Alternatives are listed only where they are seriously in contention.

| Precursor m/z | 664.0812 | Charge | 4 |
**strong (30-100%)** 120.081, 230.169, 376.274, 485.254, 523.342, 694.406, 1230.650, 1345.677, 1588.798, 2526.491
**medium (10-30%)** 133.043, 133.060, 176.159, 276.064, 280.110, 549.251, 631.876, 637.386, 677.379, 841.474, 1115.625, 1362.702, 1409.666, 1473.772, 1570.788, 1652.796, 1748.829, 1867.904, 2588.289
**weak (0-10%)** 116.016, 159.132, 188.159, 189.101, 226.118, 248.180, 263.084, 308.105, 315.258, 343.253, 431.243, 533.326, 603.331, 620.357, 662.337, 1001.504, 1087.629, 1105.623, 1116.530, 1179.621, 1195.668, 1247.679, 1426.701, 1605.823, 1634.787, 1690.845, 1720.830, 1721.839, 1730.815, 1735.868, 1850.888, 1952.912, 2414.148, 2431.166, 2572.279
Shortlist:
- M(+15.99)GDLC(+57.02)K(+229.16)DDK(+229.16)DC(+57.02)FGNFK(+229.16) [almost certain]
PTMs: oxidation on M1, carbamidomethylation on C5, a TMT 6/10/11-plex tag on K6, a TMT 6/10/11-plex tag on K9, carbamidomethylation on C11 and a TMT 6/10/11-plex tag on K16 | Elemental formula: C105[13C]12H184N25[15N]3O35S3 | Monoisotopic mass: 2652.2955 Da | Error: +0.1 ppm | Explained intensity: 53% | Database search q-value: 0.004 | From protein: WAP domain-containing protein (NEMVEDRAFT_v1g113727, A7SCV5) | Residues: 297-312 | Order taken from the database: M1-K9
Fragment matches: 120.08 -> immonium F; 133.04 -> immonium C(cam); 230.17 -> tag ion; 276.06 -> int. DC(+57.02); 280.11 -> int. C(+57.02)F-28; 308.11 -> int. C(+57.02)F; 376.27 -> y1; 523.34 -> y2; 620.36 -> y3-17; 637.39 -> y3; 677.38 -> y4-17; 694.41 -> y4; 841.47 -> y5; 1001.50 -> y6; 1116.53 -> y7; 1473.77 -> b9-64; 1588.80 -> b10-64; 1634.79 -> b10-18; 1652.80 -> b10; 1748.83 -> b11-64; 1952.91 -> b13-64

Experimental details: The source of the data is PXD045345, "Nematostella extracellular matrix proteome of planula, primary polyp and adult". The sample analysed here came from Nematostella vectensis. Sample conditions: material: decellularized mesoglea (extracellular matrix). The digest was prepared with trypsin. The instrument was Q Exactive.